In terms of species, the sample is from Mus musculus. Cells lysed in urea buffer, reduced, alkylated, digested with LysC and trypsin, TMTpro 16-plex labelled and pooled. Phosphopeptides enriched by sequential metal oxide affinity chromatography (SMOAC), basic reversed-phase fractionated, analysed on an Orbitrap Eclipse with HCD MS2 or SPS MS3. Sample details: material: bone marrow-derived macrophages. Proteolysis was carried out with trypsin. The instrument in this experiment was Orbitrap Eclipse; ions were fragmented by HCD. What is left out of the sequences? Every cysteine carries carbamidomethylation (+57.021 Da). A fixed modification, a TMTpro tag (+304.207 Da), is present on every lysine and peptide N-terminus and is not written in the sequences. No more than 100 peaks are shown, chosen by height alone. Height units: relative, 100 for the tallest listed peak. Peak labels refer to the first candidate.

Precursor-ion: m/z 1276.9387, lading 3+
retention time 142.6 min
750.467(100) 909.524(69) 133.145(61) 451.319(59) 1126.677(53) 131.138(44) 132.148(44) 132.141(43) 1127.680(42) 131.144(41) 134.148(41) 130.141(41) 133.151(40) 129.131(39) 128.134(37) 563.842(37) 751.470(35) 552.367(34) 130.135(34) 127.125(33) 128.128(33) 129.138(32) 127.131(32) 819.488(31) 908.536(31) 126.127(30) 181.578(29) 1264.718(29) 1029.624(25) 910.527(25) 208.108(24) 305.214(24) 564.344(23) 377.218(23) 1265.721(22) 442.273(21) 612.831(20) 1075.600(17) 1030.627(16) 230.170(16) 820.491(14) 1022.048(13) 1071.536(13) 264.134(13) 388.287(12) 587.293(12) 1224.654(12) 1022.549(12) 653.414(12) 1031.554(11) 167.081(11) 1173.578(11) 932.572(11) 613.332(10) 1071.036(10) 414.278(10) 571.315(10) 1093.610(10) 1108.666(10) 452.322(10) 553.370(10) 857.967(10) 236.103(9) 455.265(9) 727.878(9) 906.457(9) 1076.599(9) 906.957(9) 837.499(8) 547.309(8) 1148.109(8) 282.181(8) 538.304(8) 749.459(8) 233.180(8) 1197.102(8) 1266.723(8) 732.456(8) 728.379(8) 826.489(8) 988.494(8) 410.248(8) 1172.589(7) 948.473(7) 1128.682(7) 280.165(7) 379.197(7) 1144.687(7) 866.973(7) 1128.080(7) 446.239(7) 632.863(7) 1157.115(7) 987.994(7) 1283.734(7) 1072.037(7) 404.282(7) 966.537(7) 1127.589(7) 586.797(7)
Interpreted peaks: 451.32 [y1 +K]; 552.37 [y2 +T]; 653.41 [y3 +T]; 750.47 [y4 +P]; 1224.65 [y8]; 612.83 [y8(2+)]; 442.27 [b1 +H]; 732.46 [y4-H2O]; 819.49 [y5-H3PO4]; 410.25 [y5-H3PO4(2+)]; 932.57 [y6-H3PO4]; 1029.62 [y7-H3PO4]; 1126.68 [y8-H3PO4]; 563.84 [y8-H3PO4(2+)]; 908.54 [b5-H3PO4]; 1172.59 [b7-H3PO4]; 586.80 [b7-H3PO4(2+)]; 414.28 [a1]; 282.18 [internal PLA]; 305.21 [intact tag]; 126.13 [tag reporter]; 127.13 [tag reporter]; 127.13 [tag reporter]; 128.13 [tag reporter]; 128.13 [tag reporter]; 129.13 [tag reporter]; 129.14 [tag reporter]; 130.14 [tag reporter]; 130.14 [tag reporter]; 131.14 [tag reporter]; 131.14 [tag reporter]; 132.14 [tag reporter]; 132.15 [tag reporter]; 133.15 [tag reporter]; 133.15 [tag reporter]; 134.15 [tag reporter]; 452.32 [y1 M+1]; 553.37 [y2 M+1]; 564.34 [y8-H3PO4(2+) M+1]; 613.33 [y8(2+) M+1]; 751.47 [y4 M+1]; 820.49 [y5-H3PO4 M+1]; 1030.63 [y7-H3PO4 M+1]; 1127.68 [y8-H3PO4 M+1]; 1128.68 [y8-H3PO4 M+2]
Assignment: HQVRT(+79.97)PS(+79.97)PLALEDTVELSS(+79.97)PPLS(+79.97)PTTK
Chance of being right: 0.45
Close rivals: HQVRT(+79.97)PSPLALEDTVELS(+79.97)S(+79.97)PPLS(+79.97)PTTK 0.25; HQVRT(+79.97)PSPLALEDT(+79.97)VELSS(+79.97)PPLS(+79.97)PTTK 0.20
Source protein: Lymphocyte-specific protein 1 (Lsp1, P19973); Protein positions: 162-188